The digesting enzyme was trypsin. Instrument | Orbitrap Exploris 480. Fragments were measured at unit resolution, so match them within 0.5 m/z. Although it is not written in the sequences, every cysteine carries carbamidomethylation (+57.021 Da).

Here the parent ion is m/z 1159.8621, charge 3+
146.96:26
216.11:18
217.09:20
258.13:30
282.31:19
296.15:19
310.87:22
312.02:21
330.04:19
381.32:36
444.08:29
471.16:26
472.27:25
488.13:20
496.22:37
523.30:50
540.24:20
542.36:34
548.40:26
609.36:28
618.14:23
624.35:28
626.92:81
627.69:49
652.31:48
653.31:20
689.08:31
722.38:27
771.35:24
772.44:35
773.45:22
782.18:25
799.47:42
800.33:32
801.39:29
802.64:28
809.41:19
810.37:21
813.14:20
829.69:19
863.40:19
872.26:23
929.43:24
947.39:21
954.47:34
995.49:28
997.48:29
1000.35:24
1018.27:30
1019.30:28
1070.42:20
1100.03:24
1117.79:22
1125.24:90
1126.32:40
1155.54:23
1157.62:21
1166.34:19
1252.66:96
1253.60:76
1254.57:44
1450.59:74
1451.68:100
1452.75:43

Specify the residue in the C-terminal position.
Lysine [K].

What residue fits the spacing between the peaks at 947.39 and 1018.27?
For a gap of 70.88, the match is alanine (A), with residue mass 71.04.

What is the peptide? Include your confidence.
DTIFCYM(+15.99)APNPPSLQEFPTPCGESLIDFSK
Confidence: confident, 99%

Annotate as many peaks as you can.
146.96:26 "y1+"
216.11:18 "y2-H2O+"
217.09:20 "b2+"
258.13:30 "?"
282.31:19 "?"
296.15:19 "?"
310.87:22 "?"
312.02:21 "?"
330.04:19 "b3+"
381.32:36 "y3+"
444.08:29 "?"
471.16:26 "?"
472.27:25 "?"
488.13:20 "?"
496.22:37 "y4+"
523.30:50 "?"
540.24:20 "?"
542.36:34 "?"
548.40:26 "?"
609.36:28 "y5+"
618.14:23 "?"
624.35:28 "?"
626.92:81 "y11++"
627.69:49 "?"
652.31:48 "?"
653.31:20 "?"
689.08:31 "?"
722.38:27 "y6+"
771.35:24 "?"
772.44:35 "?"
773.45:22 "?"
782.18:25 "b6-H2O+"
799.47:42 "y14++"
800.33:32 "?"
801.39:29 "?"
802.64:28 "?"
809.41:19 "y7+"
810.37:21 "?"
813.14:20 "?"
829.69:19 "?"
863.40:19 "?"
872.26:23 "?"
929.43:24 "b7-H2O+"
947.39:21 "b7+"
954.47:34 "?"
995.49:28 "y9+"
997.48:29 "?"
1000.35:24 "b8-H2O+"
1018.27:30 "b8+"
1019.30:28 "?"
1070.42:20 "?"
1100.03:24 "?"
1117.79:22 "?"
1125.24:90 "y20++"
1126.32:40 "?"
1155.54:23 "y10+"
1157.62:21 "?"
1166.34:19 "?"
1252.66:96 "y11+"
1253.60:76 "y11+ iso1"
1254.57:44 "?"
1450.59:74 "y13+"
1451.68:100 "?"
1452.75:43 "?"

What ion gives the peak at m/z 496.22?
The peak at m/z 496.22 is assigned to y4+, which represents the last 4 residues (DFSK), charge 1+.

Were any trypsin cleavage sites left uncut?
Zero.